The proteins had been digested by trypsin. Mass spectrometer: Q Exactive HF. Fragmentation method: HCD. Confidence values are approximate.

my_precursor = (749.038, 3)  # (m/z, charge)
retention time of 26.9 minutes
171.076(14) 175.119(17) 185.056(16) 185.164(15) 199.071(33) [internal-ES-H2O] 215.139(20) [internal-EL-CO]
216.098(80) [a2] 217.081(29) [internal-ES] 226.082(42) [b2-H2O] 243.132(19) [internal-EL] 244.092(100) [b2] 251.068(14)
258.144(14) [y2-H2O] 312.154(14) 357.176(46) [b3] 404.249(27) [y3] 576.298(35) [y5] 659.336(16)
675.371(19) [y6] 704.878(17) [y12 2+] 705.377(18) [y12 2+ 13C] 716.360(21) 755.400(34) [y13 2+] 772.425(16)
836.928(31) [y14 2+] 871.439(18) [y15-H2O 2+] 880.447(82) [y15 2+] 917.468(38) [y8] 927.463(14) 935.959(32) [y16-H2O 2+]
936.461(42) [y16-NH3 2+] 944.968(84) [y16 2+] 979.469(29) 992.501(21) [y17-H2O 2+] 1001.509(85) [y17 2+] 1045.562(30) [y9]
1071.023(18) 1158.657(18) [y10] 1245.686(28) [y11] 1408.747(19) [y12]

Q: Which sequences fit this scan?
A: NELESYTYSLKNQVGDKEK
Reliability: high, 99%

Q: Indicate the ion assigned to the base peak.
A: Ion: b2. m/z: 244.092. Corresponds to the first 2 residues (NE), charge 1+.

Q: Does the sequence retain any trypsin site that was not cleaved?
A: Yes, 2; the enzyme did not cut after K11 and K17.